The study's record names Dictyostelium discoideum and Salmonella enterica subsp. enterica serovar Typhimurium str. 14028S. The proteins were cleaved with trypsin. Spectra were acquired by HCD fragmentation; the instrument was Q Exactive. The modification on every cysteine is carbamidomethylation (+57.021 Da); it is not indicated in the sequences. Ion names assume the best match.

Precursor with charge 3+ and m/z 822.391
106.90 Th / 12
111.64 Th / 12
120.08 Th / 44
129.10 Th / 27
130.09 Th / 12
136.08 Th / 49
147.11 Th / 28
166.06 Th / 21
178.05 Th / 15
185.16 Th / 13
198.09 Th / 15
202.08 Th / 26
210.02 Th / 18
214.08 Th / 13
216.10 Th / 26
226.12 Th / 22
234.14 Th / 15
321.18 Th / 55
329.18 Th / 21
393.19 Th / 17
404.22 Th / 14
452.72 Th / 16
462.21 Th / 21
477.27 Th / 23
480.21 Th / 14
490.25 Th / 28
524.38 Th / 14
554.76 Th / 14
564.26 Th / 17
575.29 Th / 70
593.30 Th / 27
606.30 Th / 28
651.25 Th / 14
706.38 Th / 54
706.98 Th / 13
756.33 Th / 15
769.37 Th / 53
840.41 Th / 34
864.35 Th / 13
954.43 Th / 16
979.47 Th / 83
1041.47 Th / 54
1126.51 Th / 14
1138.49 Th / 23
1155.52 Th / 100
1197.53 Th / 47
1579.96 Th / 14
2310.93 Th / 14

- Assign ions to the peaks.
  129.10 [y1-H2O], 130.09 [y1-NH3], 136.08 [immonium Y], 147.11 [y1], 166.06 [b1], 198.09 [int QS-H2O], 202.08 [int NS], 216.10 [int QS], 234.14 [y2], 321.18 [y3], 329.18 [int QSI], 393.19 [b3], 404.22 [b7++], 452.72 [b8-H2O++], 462.21 [b4-H2O], 477.27 [y5], 480.21 [b4], 490.25 [b9++], 554.76 [b10-H2O++], 575.29 [b5-H2O], 593.30 [b5], 606.30 [y6], 706.38 [b6], 769.37 [y7], 840.41 [y8], 954.43 [y9], 979.47 [b9], 1041.47 [y10], 1126.51 [b10], 1138.49 [y11-NH3], 1155.52 [y11], 1197.53 [b11]

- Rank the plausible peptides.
  (fo)-HVQSILTDGM(ox)AINSNAYEGVSSK, probability 0.90

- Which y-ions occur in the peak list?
  y1, y2, y3, y5, y6, y7, y8, y9, y10 and y11.